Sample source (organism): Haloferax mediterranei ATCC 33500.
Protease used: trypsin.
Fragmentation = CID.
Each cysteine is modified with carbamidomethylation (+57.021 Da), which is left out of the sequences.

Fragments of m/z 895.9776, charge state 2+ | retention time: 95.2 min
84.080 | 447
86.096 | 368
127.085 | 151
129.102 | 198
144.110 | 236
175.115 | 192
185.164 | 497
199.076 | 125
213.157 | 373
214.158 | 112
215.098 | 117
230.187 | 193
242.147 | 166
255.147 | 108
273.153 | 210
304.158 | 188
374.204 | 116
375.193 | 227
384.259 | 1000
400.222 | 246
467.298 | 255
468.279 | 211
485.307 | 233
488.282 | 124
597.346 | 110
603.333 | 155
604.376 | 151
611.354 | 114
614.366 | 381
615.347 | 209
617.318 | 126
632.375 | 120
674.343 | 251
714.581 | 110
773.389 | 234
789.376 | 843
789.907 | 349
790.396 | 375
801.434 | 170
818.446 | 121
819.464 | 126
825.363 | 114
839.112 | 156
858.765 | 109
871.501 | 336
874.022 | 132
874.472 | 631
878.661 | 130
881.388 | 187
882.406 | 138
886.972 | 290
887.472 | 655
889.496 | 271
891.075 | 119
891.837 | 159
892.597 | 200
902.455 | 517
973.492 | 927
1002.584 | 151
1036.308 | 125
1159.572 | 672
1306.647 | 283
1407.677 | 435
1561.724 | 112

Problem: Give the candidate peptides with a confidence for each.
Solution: IVK[+43.0058]TFWALDADLAER - 0.85

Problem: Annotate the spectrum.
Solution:
mz,ion
384.259,b3
973.492,y9
789.376,y7
1159.572,y10
887.472,p-NH3^2
902.455,y8
185.164,a2
1407.677,y12
614.366,b5-H2O
213.157,b2
86.096,imm. L/I
789.907,y13^2
886.972,p-H2O^2
1306.647,y11
889.496,b7
467.298,b4-H2O
674.343,y6
485.307,b4
375.193,y3
468.279,b4-NH3
273.153,K[+43.0058]T internal
615.347,b5-NH3
304.158,y2
801.434,b6-NH3
604.376,a5
1002.584,b8
488.282,y4
818.446,b6
632.375,b5
214.158,b2 iso1

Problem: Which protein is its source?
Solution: A-type ATP synthase subunit A (atpA, I3R1D1), residues 412 to 426.